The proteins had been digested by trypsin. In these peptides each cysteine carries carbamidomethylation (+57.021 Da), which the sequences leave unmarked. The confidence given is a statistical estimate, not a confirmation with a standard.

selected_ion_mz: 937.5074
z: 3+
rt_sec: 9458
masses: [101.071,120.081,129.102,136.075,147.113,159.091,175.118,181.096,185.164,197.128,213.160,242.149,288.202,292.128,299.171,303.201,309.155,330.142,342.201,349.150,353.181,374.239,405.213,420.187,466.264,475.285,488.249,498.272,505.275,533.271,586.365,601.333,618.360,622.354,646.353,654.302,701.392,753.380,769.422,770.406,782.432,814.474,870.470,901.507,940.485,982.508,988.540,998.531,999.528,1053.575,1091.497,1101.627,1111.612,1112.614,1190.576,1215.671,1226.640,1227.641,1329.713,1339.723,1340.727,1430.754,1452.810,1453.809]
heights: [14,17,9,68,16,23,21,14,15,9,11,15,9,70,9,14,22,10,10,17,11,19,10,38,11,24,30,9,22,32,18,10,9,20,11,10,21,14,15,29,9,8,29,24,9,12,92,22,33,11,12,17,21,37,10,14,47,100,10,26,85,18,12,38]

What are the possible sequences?
VLETNNVPTIWITNNISSIDNAIIR
Certainty: very strong

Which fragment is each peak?
175.118 y1, 288.202 y2, 586.365 y5, 701.392 y6, 814.474 y7, 901.507 y8, 988.540 y9, 1101.627 y10, 1215.671 y11, 1329.713 y12, 1430.754 y13, 213.160 b2, 342.201 b3, 770.406 b7, 1226.640 y22-17^2+, 654.302 b6-17, 753.380 b7-17, 185.164 a2, 299.171 int(NAI), 330.142 int(TNN), 498.272 int(PTIW), 159.091 Imm-W

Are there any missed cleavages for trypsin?
Missed sites: 0.

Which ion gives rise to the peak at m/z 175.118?
The signal at m/z 175.118 corresponds to y1, namely the last residue (R), charge 1+.